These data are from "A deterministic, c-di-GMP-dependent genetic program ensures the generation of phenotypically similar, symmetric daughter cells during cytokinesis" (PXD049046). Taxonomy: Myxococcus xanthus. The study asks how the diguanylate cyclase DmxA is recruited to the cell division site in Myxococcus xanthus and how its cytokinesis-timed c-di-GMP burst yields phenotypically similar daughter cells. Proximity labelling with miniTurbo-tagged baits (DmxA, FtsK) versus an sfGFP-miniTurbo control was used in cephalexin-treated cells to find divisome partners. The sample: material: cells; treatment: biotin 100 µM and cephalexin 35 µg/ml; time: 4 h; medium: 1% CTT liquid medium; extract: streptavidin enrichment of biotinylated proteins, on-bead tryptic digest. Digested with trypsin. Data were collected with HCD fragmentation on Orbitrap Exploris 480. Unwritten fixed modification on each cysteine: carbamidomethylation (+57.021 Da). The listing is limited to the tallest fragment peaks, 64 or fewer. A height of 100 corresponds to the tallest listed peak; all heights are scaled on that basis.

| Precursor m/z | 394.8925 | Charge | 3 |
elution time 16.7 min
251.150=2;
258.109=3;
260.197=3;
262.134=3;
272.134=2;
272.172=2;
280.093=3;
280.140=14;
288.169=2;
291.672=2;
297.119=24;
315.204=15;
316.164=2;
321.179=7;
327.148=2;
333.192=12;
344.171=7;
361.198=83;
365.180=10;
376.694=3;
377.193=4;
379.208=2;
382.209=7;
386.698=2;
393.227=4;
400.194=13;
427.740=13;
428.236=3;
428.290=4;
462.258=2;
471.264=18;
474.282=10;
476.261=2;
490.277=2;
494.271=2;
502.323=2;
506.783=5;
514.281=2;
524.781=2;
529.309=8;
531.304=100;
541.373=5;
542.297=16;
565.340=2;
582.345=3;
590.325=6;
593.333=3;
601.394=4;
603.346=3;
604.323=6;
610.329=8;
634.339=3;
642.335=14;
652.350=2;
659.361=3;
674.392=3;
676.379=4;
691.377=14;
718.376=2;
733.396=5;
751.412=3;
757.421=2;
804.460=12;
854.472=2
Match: VAAHITGTVWK [99%]
PTMs: none
Elemental formula: C55H87N15O14
Calculated mass: 1181.6557 Da
Precursor error: -0.0 ppm
Explained intensity: 40%
Organism: Myxococcus xanthus
Neutral mass: 1181.656 Da
Residues the ladder does not order: G7-T8, W10-K11
Peak assignments:
333.192	y2
590.325	y5
691.377	y6
804.460	y7
471.264	y8++
506.783	y9++
542.297	y10++
379.208	b4
593.333	b6
751.412	b8
316.164	y2-NH3
462.258	y8-H2O++
361.198	b4-H2O
474.282	b5-H2O
288.169	b6-H2O++
733.396	b8-H2O
280.140	int. AAH
393.227	int. AAHI